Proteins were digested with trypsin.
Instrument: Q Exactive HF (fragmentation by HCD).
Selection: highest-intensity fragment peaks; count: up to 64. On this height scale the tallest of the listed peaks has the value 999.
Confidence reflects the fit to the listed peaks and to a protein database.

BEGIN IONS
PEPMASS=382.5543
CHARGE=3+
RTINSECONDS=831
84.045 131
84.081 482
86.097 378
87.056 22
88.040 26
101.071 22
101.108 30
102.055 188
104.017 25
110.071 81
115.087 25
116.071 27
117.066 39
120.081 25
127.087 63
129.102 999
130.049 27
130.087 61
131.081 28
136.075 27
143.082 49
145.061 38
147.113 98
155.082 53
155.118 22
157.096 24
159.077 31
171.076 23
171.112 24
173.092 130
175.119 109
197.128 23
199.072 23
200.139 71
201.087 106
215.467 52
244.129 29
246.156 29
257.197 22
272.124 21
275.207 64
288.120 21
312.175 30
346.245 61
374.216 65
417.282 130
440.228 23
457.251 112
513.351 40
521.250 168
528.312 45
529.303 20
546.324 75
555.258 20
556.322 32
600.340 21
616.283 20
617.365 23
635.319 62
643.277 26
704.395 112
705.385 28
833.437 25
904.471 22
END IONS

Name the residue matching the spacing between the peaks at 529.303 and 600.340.
The step is 71.037; alanine (A) has residue mass 71.037 and matches it.

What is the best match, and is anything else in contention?
IKAESAEAAKK (99%)

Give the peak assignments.
84.045 = E-18 immonium, 84.081 = K-17 immonium, 86.097 = L/I immonium, 101.108 = K immonium, 102.055 = E immonium, 129.102 = y1-18, 130.087 = y1-17, 147.113 = y1, 257.197 = y2-18, 272.124 = int(AEA), 275.207 = y2, 288.120 = int(AES), 346.245 = y3, 417.282 = y4, 528.312 = y5-18, 529.303 = b5, 546.324 = y5, 600.340 = b6, 617.365 = y6, 704.395 = y7, 833.437 = y8, 904.471 = y9